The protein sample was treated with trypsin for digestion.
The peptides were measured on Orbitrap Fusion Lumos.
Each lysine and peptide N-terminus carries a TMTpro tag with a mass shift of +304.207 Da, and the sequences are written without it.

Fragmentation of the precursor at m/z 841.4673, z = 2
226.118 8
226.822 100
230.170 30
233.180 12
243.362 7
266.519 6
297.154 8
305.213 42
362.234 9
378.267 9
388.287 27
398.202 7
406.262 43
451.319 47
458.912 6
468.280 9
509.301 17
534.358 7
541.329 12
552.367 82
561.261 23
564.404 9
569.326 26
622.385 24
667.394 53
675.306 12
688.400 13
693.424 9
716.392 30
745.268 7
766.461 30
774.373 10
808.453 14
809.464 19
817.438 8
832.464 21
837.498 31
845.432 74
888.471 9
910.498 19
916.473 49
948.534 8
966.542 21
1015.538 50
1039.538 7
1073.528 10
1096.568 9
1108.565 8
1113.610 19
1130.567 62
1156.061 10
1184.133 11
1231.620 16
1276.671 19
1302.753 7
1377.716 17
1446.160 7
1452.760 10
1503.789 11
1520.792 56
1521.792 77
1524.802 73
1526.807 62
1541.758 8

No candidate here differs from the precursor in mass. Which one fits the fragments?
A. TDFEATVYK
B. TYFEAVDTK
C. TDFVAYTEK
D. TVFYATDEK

It's B: TYFEAVDTK.

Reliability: secure, 99%
Interpreted peaks: 305.21 (tag ion); 378.27 (a(1)); 406.26 (b(1)); 451.32 (y(1)); 534.36 (y(2)-H2O); 541.33 (a(2)); 552.37 (y(2)); 569.33 (b(2)); 667.39 (y(3)); 688.40 (a(3)); 716.39 (b(3)); 766.46 (y(4)); 817.44 (a(4)); 832.46 (precursor-H2O(2+)); 837.50 (y(5)); 845.43 (b(4)); 916.47 (b(5)); 948.53 (y(6)-H2O); 966.54 (y(6)); 1015.54 (b(6)); 1113.61 (y(7)); 1130.57 (b(7)); 1231.62 (b(8)); 1276.67 (y(8))
Probable second peptide in the scan: GFIADTEGYQKPAGATAQVAVNPSSDR [z=4] - 509.30 (b(2)); 561.26 (y(5)); 622.39 (b(3)); 675.31 (y(6)); 693.42 (b(4)); 774.37 (y(7)); 808.45 (b(5))